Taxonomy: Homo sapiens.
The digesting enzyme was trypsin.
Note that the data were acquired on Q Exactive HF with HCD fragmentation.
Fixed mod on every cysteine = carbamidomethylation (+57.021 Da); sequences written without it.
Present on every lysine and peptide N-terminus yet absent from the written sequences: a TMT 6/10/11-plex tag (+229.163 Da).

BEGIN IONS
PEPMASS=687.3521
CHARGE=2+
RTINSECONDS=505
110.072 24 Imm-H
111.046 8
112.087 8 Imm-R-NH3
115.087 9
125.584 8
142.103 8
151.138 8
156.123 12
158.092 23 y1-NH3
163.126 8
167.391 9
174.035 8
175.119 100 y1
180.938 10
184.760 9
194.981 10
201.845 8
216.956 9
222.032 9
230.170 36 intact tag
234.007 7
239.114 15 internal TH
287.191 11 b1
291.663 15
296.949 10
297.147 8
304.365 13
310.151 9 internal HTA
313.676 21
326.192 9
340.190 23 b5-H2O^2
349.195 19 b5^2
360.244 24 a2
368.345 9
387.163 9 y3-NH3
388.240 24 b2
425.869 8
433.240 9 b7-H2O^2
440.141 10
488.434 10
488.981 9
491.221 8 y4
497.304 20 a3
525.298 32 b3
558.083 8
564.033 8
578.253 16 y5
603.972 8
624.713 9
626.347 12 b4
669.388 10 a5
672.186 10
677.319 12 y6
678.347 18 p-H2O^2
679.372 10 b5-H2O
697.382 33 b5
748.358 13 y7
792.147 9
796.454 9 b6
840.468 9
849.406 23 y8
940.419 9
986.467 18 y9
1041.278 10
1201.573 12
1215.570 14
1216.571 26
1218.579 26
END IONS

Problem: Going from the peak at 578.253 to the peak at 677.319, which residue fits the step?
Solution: The spacing of 99.066 matches valine (V), whose residue mass is 99.068.

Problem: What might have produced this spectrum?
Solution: GTHTAVSSNDR
Certainty: 0.99
Alternatives: none close

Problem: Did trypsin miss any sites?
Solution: No.

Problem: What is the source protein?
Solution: Endoplasmic reticulum aminopeptidase 1 (ERAP1, Q9NZ08), residues 626 to 636.

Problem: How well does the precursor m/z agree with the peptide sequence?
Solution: The calculated m/z is 687.3522, so the error is -0.1 ppm.

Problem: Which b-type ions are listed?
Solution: b1, b2, b3, b4, b5 and b6.